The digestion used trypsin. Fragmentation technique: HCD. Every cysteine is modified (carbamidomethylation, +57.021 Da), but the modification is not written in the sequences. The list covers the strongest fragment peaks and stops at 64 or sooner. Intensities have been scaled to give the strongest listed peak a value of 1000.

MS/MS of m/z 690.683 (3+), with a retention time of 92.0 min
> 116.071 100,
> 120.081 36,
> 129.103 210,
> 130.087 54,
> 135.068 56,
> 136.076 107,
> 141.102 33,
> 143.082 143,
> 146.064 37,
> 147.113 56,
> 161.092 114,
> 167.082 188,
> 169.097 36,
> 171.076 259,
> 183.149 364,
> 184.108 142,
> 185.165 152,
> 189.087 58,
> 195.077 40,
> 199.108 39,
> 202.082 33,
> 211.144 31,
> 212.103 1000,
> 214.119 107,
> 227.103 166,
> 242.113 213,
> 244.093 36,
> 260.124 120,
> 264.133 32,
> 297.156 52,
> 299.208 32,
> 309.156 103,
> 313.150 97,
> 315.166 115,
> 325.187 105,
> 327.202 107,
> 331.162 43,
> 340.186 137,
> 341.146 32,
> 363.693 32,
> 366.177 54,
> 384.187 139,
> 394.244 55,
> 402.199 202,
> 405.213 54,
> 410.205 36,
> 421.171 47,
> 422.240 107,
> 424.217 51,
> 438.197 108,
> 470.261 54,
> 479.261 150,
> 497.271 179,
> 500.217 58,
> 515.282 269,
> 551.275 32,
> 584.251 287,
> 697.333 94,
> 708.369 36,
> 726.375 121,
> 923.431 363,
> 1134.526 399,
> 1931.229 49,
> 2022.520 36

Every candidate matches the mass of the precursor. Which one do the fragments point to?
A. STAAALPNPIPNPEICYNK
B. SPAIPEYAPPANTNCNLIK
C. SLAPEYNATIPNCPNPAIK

STAAALPNPIPNPEICYNK, labeled A. How many b and y ions match? 12 for A, 1 for B and 1 for C.

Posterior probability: 99%
Fragment matches:
ion	m/z
y1-H2O	129.103
y1-NH3	130.087
Imm-Y	136.076
int AA	143.082
y1	147.113
a2	161.092
b2-H2O	171.076
int LP-CO	183.149
int PN-CO	184.108
b2	189.087
int PE-CO	199.108
int LP	211.144
int PN	212.103
int AAA	214.119
int PE	227.103
b3-H2O	242.113
b3	260.124
int PNP	309.156
b4-H2O	313.150
int TAAA	315.166
int LPN	325.187
int AAAL	327.202
b4	331.162
int PEI	340.186
int NPE	341.146
b5-H2O	384.187
b5	402.199
int LPNP	422.240
y3	424.217
int PNPE	438.197
b6-H2O	497.271
int PEIC	500.217
b6	515.282
y4	584.251
y5	697.333
b8-H2O	708.369
b8	726.375
y7	923.431
y9	1134.526